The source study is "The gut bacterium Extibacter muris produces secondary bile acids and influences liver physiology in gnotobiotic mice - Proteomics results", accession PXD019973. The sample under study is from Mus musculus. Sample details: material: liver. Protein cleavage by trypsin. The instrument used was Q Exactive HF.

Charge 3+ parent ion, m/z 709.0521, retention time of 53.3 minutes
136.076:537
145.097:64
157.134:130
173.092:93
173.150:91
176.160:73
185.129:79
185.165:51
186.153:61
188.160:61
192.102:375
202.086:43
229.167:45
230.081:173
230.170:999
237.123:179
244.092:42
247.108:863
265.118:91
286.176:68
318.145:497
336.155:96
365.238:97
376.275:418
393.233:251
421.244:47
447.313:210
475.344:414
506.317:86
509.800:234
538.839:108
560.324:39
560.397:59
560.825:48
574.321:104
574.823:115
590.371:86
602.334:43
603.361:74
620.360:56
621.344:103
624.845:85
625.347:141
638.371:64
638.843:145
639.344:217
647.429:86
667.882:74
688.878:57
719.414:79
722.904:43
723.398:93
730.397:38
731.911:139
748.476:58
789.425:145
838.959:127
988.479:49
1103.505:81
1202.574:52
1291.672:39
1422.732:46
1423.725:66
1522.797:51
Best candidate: YTALVDQEEK[+229.1629]EDVK[+229.1629], 99%
Modifications: a TMT 6/10/11-plex tag on K10 and a TMT 6/10/11-plex tag on K14 | Calculated monoisotopic mass: 2124.1356 Da | Precursor mass error: -0.5 ppm | Intensity explained: 60% | Protein: ATP synthase peripheral stalk subunit d, mitochondrial (Atp5pd, Q9DCX2) | Organism: Mus musculus | Order not fixed by the main ion series: Y1-T2
Explained peaks: 136.076 (Imm-Y); 145.097 (internal-TA-CO); 157.134 (internal-AL-CO); 173.092 (internal-TA); 185.129 (internal-AL); 230.170 (whole tag); 237.123 (a(2)); 244.092 (internal-DQ); 247.108 (b(2)-H2O); 265.118 (b(2)); 286.176 (internal-TAL); 318.145 (b(3)-H2O); 336.155 (b(3)); 376.275 (y(1)); 475.344 (y(2)); 538.839 (y(5)^2+); 590.371 (y(3)); 602.334 (internal-K[+229.1629]ED); 603.361 (y(6)^2+); 667.882 (y(7)^2+); 719.414 (y(4)); 722.904 (y(8)-H2O^2+); 723.398 (y(8)-NH3^2+); 731.911 (y(8)^2+); 789.425 (y(9)^2+); 838.959 (y(10)^2+)